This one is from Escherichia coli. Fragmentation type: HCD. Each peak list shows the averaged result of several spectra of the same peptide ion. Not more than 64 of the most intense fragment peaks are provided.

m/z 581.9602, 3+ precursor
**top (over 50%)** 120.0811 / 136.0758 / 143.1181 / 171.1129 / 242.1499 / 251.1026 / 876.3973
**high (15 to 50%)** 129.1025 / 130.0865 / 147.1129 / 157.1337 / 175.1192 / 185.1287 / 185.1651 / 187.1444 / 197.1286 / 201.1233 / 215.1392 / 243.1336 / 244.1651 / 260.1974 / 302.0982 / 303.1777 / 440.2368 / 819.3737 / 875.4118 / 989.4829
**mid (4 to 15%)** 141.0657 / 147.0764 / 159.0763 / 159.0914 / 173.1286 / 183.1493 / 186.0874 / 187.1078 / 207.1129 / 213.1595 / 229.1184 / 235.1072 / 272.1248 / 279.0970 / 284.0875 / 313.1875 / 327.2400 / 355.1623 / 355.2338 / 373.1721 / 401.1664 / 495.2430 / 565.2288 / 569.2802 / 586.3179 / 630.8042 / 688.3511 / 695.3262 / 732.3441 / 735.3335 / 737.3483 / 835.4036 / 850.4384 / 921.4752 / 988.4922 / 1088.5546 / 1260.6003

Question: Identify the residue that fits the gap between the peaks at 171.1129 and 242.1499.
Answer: gap=71.0370; residue=alanine (A); residue mass=71.0371

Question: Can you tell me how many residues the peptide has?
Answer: Peptide length = 17 residues.

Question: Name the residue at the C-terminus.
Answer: Arginine, written R.

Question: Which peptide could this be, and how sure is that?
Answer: VAALEGDVLGSYQ(deam)HGAR
Est. probability: 99%

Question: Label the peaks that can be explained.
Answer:
ion	m/z
b2	171.11
y8	876.40
SY internal	251.10
a2	143.12
b3	242.15
immonium Y	136.08
y9	989.48
AL-CO internal	157.13
LE-CO internal	215.14
AL internal	185.13
y1	175.12
VL-CO internal	185.17
EGD internal	302.10
y4	440.24
LE internal	243.13
y7	819.37
y3	303.18
GDV internal	272.12
y13²⁺	695.33
VL internal	213.16
y12	1260.60
EGD-H2O internal	284.09
y6	732.34
y9²⁺	495.24
y12²⁺	630.80
b4	355.23
y5	569.28
y10	1088.55
a4	327.24
EGDV internal	401.17

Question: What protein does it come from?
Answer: Elongation factor Ts (tsf, P0A6P1), residues 135 to 151.

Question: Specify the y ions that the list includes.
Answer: y1, y3, y4, y5, y6, y7, y8, y9, y10, y12 and y13.

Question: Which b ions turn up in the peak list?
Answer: b2, b3 and b4.